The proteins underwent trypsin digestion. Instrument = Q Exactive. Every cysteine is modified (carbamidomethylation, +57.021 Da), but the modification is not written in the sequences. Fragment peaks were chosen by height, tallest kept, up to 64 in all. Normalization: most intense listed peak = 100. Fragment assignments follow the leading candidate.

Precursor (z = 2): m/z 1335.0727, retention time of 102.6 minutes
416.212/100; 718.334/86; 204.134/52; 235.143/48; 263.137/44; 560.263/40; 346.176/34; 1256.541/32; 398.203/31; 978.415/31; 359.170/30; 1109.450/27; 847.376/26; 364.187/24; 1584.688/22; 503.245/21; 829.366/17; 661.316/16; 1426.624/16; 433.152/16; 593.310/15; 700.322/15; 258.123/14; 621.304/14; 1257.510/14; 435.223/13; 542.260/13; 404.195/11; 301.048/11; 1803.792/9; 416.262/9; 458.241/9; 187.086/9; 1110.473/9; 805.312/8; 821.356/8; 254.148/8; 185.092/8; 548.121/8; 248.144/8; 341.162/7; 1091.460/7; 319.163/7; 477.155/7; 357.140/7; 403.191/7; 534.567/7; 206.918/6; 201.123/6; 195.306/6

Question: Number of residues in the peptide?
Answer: Number of residues: 25.

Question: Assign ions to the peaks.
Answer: 204.134 = y2 +GK, 319.163 = y3 +D, 416.212 = y4 +P, 503.245 = y5 +S, 560.263 = y6 +G, 661.316 = y7 +T, 718.334 = y8 +G, 847.376 = y9 +E, 978.415 = y10 +M, 1109.450 = y11 +M, 1256.541 = y12 +F, 1426.624 = y14 +GI, 1584.688 = y16 +GT, 263.137 = b2 +YV, 364.187 = b3 +T, 435.223 = b4 +A, 621.304 = b5 +W, 398.203 = y4-18, 542.260 = y6-18, 700.322 = y8-18, 829.366 = y9-18, 1091.460 = y11-18, 346.176 = b3-18, 235.143 = a2, 593.310 = a5, 185.092 = int(SP), 201.123 = int(VT), 258.123 = int(AW), 341.162 = int(TAW-18), 357.140 = int(GSPD), 359.170 = int(TAW), 433.152 = int(WMD), 458.241 = int(VTAW)

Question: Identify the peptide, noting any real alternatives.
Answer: YVTAWMDSMGTGIFMMEGTGSPDGK [99%]

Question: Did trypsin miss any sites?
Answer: The peptide contains none.